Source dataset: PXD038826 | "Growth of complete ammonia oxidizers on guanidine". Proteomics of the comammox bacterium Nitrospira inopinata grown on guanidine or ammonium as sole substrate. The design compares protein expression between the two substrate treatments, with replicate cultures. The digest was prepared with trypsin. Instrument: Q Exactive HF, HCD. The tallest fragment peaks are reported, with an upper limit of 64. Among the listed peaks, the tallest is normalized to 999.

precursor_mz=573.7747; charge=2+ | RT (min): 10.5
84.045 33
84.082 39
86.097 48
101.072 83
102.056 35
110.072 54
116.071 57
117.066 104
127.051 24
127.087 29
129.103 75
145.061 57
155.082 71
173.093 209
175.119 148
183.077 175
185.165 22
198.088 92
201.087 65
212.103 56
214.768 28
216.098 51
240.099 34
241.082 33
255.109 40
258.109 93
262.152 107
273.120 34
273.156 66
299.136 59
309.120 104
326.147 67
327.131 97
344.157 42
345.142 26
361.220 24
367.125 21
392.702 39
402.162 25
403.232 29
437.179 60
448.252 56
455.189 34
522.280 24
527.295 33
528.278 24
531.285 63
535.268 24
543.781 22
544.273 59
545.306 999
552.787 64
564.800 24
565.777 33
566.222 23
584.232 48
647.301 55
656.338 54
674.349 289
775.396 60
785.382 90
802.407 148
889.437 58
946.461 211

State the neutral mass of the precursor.
1145.535 Da, where the mass equals 2 times (m/z − 1.00728).

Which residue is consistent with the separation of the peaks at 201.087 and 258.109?
Observed 57.022, residue mass 57.021, matched to glycine (G).

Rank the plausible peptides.
- EAGSQEPSVSR (0.99)

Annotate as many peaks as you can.
| m/z | ion |
|---|---|
| 175.119 | y1 +R |
| 262.152 | y2 +S |
| 361.220 | y3 +V |
| 448.252 | y4 +S |
| 545.306 | y5 +P |
| 273.156 | y5^2+ |
| 674.349 | y6 +E |
| 802.407 | y7 +Q |
| 889.437 | y8 +S |
| 946.461 | y9 +G |
| 201.087 | b2 +EA |
| 258.109 | b3 +G |
| 345.142 | b4 +S |
| 527.295 | y5-H2O |
| 528.278 | y5-NH3 |
| 656.338 | y6-H2O |
| 785.382 | y7-NH3 |
| 392.702 | y7-H2O^2+ |
| 183.077 | b2-H2O |
| 240.099 | b3-H2O |
| 327.131 | b4-H2O |
| 455.189 | b5-H2O |
| 584.232 | b6-H2O |
| 102.056 | a1 |
| 173.093 | a2 |
| 117.066 | internal GS-CO |
| 127.051 | internal GS-H2O |
| 145.061 | internal GS |
| 198.088 | internal SQ-H2O |
| 216.098 | internal SQ |
| 255.109 | internal GSQ-H2O |
| 273.120 | internal GSQ |
| 344.157 | internal AGSQ |
| 402.162 | internal GSQE |
| 84.045 | Imm-E-H2O |
| 101.072 | Imm-Q |